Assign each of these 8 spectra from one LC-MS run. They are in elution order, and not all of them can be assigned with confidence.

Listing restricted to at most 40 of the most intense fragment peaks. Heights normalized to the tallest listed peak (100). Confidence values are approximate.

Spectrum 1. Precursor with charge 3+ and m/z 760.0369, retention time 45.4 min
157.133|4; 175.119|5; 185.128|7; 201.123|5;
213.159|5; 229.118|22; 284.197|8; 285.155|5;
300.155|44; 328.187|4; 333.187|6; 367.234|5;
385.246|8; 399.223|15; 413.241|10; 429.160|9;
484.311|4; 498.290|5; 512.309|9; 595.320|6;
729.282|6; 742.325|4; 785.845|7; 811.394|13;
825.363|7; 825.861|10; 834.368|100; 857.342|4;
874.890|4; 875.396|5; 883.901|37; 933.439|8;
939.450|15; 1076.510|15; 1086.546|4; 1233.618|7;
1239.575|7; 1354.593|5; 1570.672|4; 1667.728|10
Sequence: LDALVVPSEDYHQSEYVSAR
Probability: 99%
Molecular formula: C100H152N26O35; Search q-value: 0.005; Residues whose order the peaks leave open: L1-D2, S14-E15, Y16-V17, S18-A19
Assignments: {"157.133": "internal-AL-CO", "175.119": "y1", "185.128": "internal-AL", "201.123": "a2", "213.159": "internal-LV", "229.118": "b2", "284.197": "internal-ALV", "300.155": "b3", "333.187": "y3", "385.246": "a4", "399.223": "internal-DALV", "413.241": "b4", "429.160": "internal-PSED", "484.311": "a5", "512.309": "b5", "595.320": "y5", "729.282": "internal-PSEDYH", "742.325": "y12^2+", "785.845": "y13^2+", "811.394": "y7", "825.363": "y14-H2O^2+", "825.861": "y14-NH3^2+", "834.368": "y14^2+", "874.890": "y15-H2O^2+", "875.396": "y15-NH3^2+", "883.901": "y15^2+", "933.439": "y16^2+", "939.450": "y8", "1076.510": "y9", "1239.575": "y10", "1354.593": "y11", "1570.672": "y13", "1667.728": "y14"}

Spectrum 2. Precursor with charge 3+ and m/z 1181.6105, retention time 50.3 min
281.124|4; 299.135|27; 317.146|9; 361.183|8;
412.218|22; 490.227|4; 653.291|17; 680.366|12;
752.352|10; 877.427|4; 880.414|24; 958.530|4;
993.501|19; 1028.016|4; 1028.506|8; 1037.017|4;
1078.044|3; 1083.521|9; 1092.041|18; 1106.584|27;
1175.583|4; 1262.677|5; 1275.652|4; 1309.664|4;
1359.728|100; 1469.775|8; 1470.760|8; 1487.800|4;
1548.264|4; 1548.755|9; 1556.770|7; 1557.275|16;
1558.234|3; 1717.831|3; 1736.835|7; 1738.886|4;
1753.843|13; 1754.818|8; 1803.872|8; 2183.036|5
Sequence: NTTIPTKKEQVFSTYSDNQPGVLIQVYEGER at M+1
Probability: 85%
Molecular formula: C156H245N41O53; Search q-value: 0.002; Residues whose order the peaks leave open: N1-T3, P5-Y15, S16-N18, G21-V22, G29-R31
Assignments: {"299.135": "b3-H2O", "317.146": "b3", "361.183": "y3", "412.218": "b4-H2O", "490.227": "y4", "653.291": "y5", "680.366": "y12^2+", "752.352": "y6", "880.414": "y7", "993.501": "y8", "1028.016": "b18^2+", "1083.521": "b19-NH3^2+", "1092.041": "b19^2+", "1106.584": "y9", "1175.583": "p-NH3^3+", "1262.677": "y11", "1359.728": "y12", "1469.775": "y13-H2O", "1470.760": "y13-NH3", "1487.800": "y13", "1548.264": "y27-NH3^2+", "1548.755": "y27-NH3^2+ isotope", "1556.770": "y27^2+", "1557.275": "y27^2+ isotope", "1738.886": "b15", "1803.872": "y16", "2183.036": "b19"}

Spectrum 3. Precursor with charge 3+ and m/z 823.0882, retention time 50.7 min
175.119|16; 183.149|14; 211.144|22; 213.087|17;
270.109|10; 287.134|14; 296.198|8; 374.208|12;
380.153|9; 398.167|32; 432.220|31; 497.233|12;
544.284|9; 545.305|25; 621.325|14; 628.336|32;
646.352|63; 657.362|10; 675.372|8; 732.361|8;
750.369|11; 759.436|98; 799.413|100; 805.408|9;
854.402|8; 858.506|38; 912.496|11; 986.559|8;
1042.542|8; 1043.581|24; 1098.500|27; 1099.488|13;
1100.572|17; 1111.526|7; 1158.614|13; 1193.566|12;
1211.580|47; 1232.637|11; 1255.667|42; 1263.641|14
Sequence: TSSSVEKSYELPDGQVITIGAER at M+1
Probability: 99%
Molecular formula: C105H172N28O40; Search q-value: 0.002; Residues whose order the peaks leave open: T1-E10, G20-E22
Assignments: {"175.119": "y1", "183.149": "internal-LP-CO", "211.144": "internal-LP", "213.087": "internal-PD", "270.109": "internal-PDG", "287.134": "y2-NH3", "398.167": "internal-PDGQ", "432.220": "y4", "497.233": "internal-PDGQV", "545.305": "y5", "628.336": "y12^2+", "646.352": "y6", "759.436": "y7", "854.402": "b16^2+", "858.506": "y8", "986.559": "y9", "1043.581": "y10", "1098.500": "b10", "1158.614": "y11", "1193.566": "b11-H2O", "1211.580": "b11", "1255.667": "y12"}

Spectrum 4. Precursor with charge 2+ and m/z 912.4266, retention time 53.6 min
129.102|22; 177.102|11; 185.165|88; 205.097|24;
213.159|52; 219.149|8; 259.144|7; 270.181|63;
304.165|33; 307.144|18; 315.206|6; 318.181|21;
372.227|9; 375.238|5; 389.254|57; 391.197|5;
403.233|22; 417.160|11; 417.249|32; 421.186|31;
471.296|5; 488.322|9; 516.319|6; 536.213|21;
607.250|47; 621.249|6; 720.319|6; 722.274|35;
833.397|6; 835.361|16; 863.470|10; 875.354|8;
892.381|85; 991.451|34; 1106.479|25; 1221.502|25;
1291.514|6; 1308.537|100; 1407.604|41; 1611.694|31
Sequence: E[Methyl]IGFVSADVGLDADNC[Carbamidomethyl]K
Probability: 80%
Assignments: {"129.102": "y1-H2O", "270.181": "internal-VGL", "304.165": "internal-GFV", "307.144": "y2", "318.181": "internal-IGF", "391.197": "internal-GFVS", "417.249": "internal-IGFV", "421.186": "y3", "536.213": "y4", "607.250": "y5", "722.274": "y6", "833.397": "b8", "835.361": "y7", "875.354": "y8-NH3", "892.381": "y8", "991.451": "y9", "1106.479": "y10"}

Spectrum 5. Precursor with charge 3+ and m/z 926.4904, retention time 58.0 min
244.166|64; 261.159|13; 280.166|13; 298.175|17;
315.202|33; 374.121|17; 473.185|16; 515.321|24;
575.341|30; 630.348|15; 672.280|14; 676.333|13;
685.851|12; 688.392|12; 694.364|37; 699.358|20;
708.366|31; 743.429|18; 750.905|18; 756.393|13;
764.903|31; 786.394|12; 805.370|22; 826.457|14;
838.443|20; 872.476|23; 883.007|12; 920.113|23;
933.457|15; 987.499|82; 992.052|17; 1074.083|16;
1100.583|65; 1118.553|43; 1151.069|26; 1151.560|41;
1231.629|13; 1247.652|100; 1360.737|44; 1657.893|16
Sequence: KAFEEAEKNAPSIIFIDEIDSIAPK at M+2
Probability: 65%
Alternatives: KAFEEAEKNAPSIIFIDELDSIAPK at M+2 - 30%
Assignments for the first candidate: {"244.166": "y2", "261.159": "internal-IF", "298.175": "y3-NH3", "315.202": "y3", "473.185": "internal-DEID", "515.321": "y5", "630.348": "y6", "676.333": "b6", "699.358": "b13-H2O^2+", "708.366": "b13^2+", "743.429": "y7", "756.393": "b14-NH3^2+", "764.903": "b14^2+", "805.370": "b7", "838.443": "b15^2+", "872.476": "y8", "933.457": "b8", "987.499": "y9", "1100.583": "y10", "1118.553": "b10", "1247.652": "y11", "1360.737": "y12", "1657.893": "y15"}

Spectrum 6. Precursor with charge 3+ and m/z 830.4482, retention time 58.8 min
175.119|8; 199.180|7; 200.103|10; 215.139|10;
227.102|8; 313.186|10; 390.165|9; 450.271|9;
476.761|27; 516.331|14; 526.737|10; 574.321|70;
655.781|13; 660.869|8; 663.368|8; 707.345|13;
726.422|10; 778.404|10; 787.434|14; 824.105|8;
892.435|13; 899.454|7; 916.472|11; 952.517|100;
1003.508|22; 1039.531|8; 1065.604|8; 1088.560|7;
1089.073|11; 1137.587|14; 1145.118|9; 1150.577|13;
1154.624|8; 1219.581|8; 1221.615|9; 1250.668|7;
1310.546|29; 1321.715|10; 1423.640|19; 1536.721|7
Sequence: QAIVDGLRDSVLAFSENVPGTTAK at M+1
Probability: 90%
Molecular formula: C108H178N30O37; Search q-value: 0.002; Residues whose order the peaks leave open: Q1-A2, V4-V11, N17-V18, P19-K24
Assignments: {"200.103": "b2", "313.186": "b3", "574.321": "y6", "660.869": "b13-H2O^2+", "778.404": "b15-NH3^2+", "787.434": "y8", "824.105": "p-H2O^3+", "899.454": "y9-NH3", "916.472": "y9", "1003.508": "y10", "1088.560": "y21^2+", "1137.587": "b11-NH3", "1145.118": "y22^2+", "1150.577": "y11", "1154.624": "b11", "1221.615": "y12", "1250.668": "b12-NH3", "1321.715": "b13-NH3"}

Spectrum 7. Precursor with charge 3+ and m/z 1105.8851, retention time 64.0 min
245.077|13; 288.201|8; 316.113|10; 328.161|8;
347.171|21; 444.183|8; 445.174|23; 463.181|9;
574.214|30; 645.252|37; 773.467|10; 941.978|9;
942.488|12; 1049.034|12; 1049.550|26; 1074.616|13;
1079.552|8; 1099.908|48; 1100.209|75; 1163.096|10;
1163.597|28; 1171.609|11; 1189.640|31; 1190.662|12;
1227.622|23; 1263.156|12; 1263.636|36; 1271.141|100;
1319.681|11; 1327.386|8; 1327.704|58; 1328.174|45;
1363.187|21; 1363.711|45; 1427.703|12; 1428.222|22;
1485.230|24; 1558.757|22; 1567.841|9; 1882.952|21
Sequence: no confident match

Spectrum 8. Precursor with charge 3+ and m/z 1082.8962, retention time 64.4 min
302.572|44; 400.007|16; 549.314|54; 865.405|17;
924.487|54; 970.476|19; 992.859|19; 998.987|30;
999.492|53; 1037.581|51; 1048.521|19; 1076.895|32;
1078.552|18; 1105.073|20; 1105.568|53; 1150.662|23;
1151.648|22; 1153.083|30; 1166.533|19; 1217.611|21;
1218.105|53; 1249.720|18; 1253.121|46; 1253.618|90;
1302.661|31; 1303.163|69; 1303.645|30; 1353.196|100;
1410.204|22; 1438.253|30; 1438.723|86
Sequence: VGLTGLTVAEHFRDAEGQDVLLFIDNIFR at M+1
Probability: 85%
Molecular formula: C147H229N39O44; Residues whose order the peaks leave open: V1-T4, G5-L6, H11-D19, F23-D25, N26-R29
Assignments: {"549.314": "y4", "924.487": "y7", "998.987": "b19^2+", "999.492": "b19^2+ isotope", "1037.581": "y8", "1048.521": "b20^2+", "1076.895": "p-NH3^3+", "1105.073": "b21^2+", "1105.568": "b21^2+ isotope", "1150.662": "y9", "1153.083": "y19^2+", "1217.611": "y20^2+", "1218.105": "y20^2+ isotope", "1249.720": "y10", "1253.121": "y21^2+", "1253.618": "y21^2+ isotope", "1302.661": "y22^2+", "1303.163": "y22^2+ isotope", "1353.196": "y23^2+", "1438.253": "y25^2+"}

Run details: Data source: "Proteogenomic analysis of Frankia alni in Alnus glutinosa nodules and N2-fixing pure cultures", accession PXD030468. The sample: organism: Frankia alni; strain: ACN14a. The proteins underwent trypsin digestion. Instrument = Q Exactive HF.